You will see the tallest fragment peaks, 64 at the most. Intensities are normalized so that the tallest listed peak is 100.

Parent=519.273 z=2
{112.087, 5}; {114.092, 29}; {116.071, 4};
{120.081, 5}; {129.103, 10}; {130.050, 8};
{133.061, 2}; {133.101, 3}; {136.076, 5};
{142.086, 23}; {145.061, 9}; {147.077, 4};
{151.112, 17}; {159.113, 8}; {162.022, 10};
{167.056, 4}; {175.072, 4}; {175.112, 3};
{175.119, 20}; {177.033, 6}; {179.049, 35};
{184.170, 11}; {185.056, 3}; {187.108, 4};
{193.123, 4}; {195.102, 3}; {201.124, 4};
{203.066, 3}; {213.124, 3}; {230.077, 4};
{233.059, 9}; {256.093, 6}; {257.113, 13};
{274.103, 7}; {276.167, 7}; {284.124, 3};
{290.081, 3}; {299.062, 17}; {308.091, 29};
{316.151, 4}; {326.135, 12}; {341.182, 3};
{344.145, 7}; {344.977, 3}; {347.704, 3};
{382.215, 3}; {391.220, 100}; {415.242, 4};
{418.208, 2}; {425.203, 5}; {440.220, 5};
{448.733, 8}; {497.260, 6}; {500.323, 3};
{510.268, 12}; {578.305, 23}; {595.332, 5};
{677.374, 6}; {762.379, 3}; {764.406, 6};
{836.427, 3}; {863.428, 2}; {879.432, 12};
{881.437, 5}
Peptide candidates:
  (ac)-VDSVYRTR | 0.99
Modified residues: acetylation on the N-terminus | Formula: C44H72N14O15 | Monoisotopic mass: 1036.5302 Da | Share of listed intensity explained: 58% | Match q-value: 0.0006 | Observed mass: 1036.531 Da | Residues whose order the peaks leave open: Y5-R6
Matched peaks:
391.220 → y6++
114.092 → a1
578.305 → y4-NH3
142.086 → b1
175.119 → y1
257.113 → b2
879.432 → y7-NH3
326.135 → b3-H2O
510.268 → precursor-H2O++
448.733 → y7++
159.113 → int. SV-CO
344.145 → b3
276.167 → y2
764.406 → y6-NH3
677.374 → y5-NH3
136.076 → imm(Y)
112.087 → imm(R-NH3)
595.332 → y4
425.203 → b4-H2O
440.220 → y7-NH3++
187.108 → int. SV
415.242 → y3-NH3
316.151 → a3
175.072 → int. DS-CO
203.066 → int. DS
382.215 → y6-H2O++
762.379 → b6
347.704 → y5++
185.056 → int. DS-H2O
863.428 → b7

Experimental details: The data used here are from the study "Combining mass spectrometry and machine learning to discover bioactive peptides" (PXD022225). Species: Mus musculus. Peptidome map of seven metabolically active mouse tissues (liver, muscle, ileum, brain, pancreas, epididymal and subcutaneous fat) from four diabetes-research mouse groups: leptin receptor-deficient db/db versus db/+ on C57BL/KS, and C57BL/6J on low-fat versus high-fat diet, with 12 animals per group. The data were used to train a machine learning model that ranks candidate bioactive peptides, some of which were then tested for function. These peptides were analyzed without prior protease digestion. Precursors were fragmented using HCD.